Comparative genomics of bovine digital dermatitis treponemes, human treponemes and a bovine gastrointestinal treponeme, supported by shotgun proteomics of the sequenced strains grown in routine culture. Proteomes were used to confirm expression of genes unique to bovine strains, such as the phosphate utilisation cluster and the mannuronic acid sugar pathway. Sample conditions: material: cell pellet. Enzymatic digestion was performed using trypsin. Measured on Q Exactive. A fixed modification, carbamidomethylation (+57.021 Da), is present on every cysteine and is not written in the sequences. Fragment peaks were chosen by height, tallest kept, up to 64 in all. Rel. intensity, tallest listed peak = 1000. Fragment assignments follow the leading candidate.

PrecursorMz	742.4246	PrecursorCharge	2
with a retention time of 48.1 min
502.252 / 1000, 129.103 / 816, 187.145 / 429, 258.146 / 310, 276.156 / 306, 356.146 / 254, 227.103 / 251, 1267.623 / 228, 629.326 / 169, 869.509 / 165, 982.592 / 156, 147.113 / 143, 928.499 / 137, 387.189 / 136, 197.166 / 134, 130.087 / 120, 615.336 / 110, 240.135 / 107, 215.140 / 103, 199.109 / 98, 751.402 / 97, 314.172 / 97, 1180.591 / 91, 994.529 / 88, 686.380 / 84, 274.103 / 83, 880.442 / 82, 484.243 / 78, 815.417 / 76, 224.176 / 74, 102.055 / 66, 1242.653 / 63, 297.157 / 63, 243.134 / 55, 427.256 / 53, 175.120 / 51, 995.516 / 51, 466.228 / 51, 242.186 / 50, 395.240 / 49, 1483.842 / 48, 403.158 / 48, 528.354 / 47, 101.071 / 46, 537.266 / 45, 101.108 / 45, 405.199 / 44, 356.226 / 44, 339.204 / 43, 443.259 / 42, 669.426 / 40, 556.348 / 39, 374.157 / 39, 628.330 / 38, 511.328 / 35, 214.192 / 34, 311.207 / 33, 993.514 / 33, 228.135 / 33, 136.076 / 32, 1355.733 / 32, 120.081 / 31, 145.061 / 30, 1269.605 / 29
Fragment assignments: 147.113 is y1 | 276.156 is y2 | 405.199 is y3 | 502.252 is y4 | 615.336 is y5 | 686.380 is y6 | 815.417 is y7 | 928.499 is y8 | 1242.653 is y11 | 1355.733 is y12 | 242.186 is b2 | 356.226 is b3 | 443.259 is b4 | 556.348 is b5 | 669.426 is b6 | 869.509 is b8 | 982.592 is b9 | 129.103 is y1-H2O | 130.087 is y1-NH3 | 258.146 is y2-H2O | 387.189 is y3-H2O | 484.243 is y4-H2O | 224.176 is b2-H2O | 339.204 is b3-NH3 | 101.108 is a1 | 214.192 is a2 | 528.354 is a5 | 1483.842 is precursor | 199.109 is internal PE-CO | 215.140 is internal LE-CO | 227.103 is internal PE | 228.135 is internal LN | 243.134 is internal LE | 314.172 is internal LEA | 356.146 is internal PEE | 427.256 is internal LLEA | 102.055 is imm. E
Putative IDs:
1. KLNSLLEALPEEK 0.99
Mods: none
Theoretical neutral mass: 1482.8294 Da
Intensity explained: 71%
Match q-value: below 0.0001
From protein: Benzoyl-CoA reductase, subunit C (HMPREF9195_01437, A0AA87NRR8)
Observed mass: 1482.835 Da